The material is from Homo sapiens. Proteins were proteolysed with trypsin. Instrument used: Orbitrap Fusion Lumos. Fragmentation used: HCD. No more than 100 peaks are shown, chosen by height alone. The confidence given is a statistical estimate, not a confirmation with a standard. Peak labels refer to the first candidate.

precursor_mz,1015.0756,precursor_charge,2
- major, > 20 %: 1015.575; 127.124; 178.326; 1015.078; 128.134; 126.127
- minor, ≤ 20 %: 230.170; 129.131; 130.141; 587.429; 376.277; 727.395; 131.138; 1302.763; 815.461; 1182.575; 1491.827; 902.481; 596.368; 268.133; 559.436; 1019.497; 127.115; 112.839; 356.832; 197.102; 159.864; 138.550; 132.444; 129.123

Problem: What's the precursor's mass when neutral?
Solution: 2028.137 Da; that is (m/z − 1.00728) times 2.

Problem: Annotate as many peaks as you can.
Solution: 376.277 is y1; 596.368 is y3; 727.395 is y4; 1019.497 is y6; 1182.575 is y7; 587.429 is b1; 1302.763 is b6; 559.436 is a1; 1015.078 is precursor²⁺; 230.170 is tag ion; 126.127 is reporter; 127.124 is reporter; 128.134 is reporter; 129.131 is reporter; 130.141 is reporter; 131.138 is reporter

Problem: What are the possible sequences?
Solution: [TMT6plex]-K[TMT6plex]FLYYEMGYK[TMT6plex], probability 99%